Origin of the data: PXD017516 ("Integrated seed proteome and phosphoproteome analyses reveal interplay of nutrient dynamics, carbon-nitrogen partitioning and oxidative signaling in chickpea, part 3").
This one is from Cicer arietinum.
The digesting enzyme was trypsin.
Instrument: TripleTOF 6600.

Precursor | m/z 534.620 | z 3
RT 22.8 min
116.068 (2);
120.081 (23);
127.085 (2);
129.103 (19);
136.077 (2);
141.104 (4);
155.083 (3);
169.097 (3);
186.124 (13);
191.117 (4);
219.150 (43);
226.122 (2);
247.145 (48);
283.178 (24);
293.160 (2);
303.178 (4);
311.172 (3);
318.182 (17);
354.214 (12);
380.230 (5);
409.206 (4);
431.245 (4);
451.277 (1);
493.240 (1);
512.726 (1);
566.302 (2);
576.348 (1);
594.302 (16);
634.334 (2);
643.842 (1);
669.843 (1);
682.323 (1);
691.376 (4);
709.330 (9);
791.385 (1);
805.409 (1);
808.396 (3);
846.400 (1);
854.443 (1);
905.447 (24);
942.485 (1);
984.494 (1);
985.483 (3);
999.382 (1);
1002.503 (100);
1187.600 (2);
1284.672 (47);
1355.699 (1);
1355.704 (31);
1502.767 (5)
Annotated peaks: 303.178: y3 +GAR; 594.302: y5 +YQ; 709.330: y6 +D; 808.396: y7 +V; 905.447: y8 +P; 1002.503: y9 +P; 1284.672: y12 +PGK; 1355.704: y13 +A; 1502.767: y14 +F; 247.145: b2 +VF; 318.182: b3 +A; 984.494: y9-H2O; 985.483: y9-NH3; 493.240: y9-NH3++; 634.334: y12-NH3++; 669.843: b13-H2O++; 219.150: a2; 141.104: int. AP-CO; 155.083: int. PG; 169.097: int. AP; 186.124: int. GK; 283.178: int. PGK; 354.214: int. APGK; 380.230: int. PGKP; 409.206: int. PPVD; 576.348: int. PGKPPV; 120.081: imm F; 136.077: imm Y
First choice: VFAPGKPPVDYQGAR (99%)
Modified residues: none | Molecular formula: C74H112N20O20 | Share of listed intensity explained: 88% | Cleavages seen: 9 of 14 | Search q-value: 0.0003 | Source protein: protein disulfide-isomerase (LOC101508932, A0A1S2XLB4) | Protein positions: 108-122 | Species: Cicer arietinum | Measured neutral mass: 1600.838 Da